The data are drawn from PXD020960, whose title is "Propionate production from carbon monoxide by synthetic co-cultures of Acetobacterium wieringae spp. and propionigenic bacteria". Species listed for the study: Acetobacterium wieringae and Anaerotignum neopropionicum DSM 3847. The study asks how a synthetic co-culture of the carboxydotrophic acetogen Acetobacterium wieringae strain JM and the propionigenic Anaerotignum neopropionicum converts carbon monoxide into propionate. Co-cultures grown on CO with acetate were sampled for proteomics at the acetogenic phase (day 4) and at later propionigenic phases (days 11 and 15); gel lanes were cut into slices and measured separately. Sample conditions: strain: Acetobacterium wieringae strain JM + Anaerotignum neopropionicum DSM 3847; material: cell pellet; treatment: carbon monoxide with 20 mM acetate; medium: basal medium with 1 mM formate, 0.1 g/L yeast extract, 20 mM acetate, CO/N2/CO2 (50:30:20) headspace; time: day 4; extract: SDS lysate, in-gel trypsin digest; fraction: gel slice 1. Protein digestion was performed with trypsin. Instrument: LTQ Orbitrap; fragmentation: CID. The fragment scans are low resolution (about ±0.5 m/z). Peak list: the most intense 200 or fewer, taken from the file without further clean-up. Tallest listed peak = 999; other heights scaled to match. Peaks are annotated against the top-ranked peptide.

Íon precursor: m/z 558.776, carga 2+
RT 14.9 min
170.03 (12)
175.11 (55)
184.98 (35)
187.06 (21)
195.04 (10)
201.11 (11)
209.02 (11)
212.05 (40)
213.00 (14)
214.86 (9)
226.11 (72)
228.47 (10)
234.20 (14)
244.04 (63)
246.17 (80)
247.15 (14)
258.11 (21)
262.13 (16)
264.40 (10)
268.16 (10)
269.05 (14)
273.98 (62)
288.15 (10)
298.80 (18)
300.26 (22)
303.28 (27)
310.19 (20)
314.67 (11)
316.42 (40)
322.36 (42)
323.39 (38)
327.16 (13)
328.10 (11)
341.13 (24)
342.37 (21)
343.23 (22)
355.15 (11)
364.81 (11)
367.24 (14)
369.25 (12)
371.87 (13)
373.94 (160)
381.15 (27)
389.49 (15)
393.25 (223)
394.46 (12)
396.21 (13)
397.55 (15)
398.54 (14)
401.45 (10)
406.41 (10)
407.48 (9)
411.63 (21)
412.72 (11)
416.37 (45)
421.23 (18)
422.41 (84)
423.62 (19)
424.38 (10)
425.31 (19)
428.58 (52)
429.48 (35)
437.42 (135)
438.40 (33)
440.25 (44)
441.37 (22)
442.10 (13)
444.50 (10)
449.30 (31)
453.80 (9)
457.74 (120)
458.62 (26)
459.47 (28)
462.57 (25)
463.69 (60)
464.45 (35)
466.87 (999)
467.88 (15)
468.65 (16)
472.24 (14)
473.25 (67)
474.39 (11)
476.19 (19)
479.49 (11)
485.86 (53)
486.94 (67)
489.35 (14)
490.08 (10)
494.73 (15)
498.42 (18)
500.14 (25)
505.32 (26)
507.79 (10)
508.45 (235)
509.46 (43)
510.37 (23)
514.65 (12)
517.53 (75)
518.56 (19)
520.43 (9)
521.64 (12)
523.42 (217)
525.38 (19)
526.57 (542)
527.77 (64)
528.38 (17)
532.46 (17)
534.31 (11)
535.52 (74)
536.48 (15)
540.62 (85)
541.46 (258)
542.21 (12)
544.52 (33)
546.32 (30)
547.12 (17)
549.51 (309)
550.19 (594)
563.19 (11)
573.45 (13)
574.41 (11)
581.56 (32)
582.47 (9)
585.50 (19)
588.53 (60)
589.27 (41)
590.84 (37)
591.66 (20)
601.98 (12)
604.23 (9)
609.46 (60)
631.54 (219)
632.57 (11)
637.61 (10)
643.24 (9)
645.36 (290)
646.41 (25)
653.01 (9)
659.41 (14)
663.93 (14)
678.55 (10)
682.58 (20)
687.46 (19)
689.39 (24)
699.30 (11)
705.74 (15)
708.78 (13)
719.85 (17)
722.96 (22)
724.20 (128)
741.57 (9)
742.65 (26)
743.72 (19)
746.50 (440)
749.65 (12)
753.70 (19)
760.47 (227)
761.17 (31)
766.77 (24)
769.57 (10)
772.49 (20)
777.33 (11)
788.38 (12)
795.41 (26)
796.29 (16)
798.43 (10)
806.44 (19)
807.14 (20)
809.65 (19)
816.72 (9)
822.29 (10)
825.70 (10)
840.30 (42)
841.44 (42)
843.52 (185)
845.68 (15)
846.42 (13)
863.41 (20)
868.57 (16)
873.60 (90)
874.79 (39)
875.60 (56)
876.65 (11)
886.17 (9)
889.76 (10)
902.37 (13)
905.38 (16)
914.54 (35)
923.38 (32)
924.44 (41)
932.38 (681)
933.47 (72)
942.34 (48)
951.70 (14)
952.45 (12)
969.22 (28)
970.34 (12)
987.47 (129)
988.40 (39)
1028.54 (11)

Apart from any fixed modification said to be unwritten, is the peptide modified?
The answer is no.

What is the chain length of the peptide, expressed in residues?
10 amino acid residues.

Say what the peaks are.
m/z 175.11: y1
m/z 322.36: y2
m/z 393.25: y3
m/z 508.45: y4
m/z 645.36: y5
m/z 746.50: y6
m/z 373.94: y6^2+
m/z 932.38: y8
m/z 466.87: y8^2+
m/z 523.42: y9^2+
m/z 609.46: b6
m/z 724.20: b7
m/z 795.41: b8
m/z 942.34: b9
m/z 457.74: y8-H2O^2+
m/z 924.44: b9-H2O
m/z 343.23: a4
m/z 550.19: precursor-H2O^2+
m/z 509.46: y4 13C
m/z 646.41: y5 13C
m/z 796.29: b8 13C
m/z 933.47: y8 13C

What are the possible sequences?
{"AIGETHDAFR": 0.99}

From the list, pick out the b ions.
b6, b7, b8 and b9.